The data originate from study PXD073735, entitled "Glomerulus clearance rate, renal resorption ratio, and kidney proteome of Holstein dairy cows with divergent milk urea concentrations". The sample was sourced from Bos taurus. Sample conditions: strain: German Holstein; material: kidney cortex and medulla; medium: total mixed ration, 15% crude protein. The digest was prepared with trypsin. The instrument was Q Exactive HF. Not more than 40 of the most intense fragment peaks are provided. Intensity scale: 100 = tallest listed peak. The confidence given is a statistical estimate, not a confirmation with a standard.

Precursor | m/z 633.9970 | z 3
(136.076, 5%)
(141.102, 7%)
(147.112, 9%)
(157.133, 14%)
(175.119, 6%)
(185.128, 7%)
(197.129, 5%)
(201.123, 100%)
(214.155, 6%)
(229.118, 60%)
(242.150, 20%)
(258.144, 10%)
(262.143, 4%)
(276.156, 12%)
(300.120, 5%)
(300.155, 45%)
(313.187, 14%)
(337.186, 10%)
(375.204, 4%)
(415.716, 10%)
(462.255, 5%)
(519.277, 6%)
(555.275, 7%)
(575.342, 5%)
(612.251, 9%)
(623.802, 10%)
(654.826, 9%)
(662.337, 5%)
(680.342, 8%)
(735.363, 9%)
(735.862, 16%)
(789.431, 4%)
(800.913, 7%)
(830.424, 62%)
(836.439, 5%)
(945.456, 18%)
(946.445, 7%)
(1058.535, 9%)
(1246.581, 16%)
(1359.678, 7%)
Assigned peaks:
m/z 147.112: y1
m/z 276.156: y2
m/z 519.277: y4
m/z 662.337: y5
m/z 830.424: y7
m/z 415.716: y7(2+)
m/z 945.456: y8
m/z 1058.535: y9
m/z 623.802: y11(2+)
m/z 1359.678: y12
m/z 680.342: y12(2+)
m/z 800.913: y14(2+)
m/z 836.439: y15(2+)
m/z 229.118: b2
m/z 300.155: b3
m/z 258.144: y2-H2O
m/z 735.363: y13-H2O(2+)
m/z 735.862: y13-NH3(2+)
m/z 201.123: a2
m/z 157.133: int. LA-CO
m/z 185.128: int. LA
m/z 214.155: int. IQ-CO
m/z 242.150: int. IQ
m/z 313.187: int. AIQ
m/z 555.275: int. PAE(me)KD
ID: DLAIQLGMLDPAE(me)KDEK
Estimated confidence: 90%
PTMs: methylation on E13
Formula: C82H138N20O29S
Precursor mass error: +1.7 ppm
Intensity explained: 82%
Cleavages seen: 11 of 16
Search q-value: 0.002
Residues the ladder does not order: D1-L2, I4-Q5, G7-M8, P11-A12, K14-D15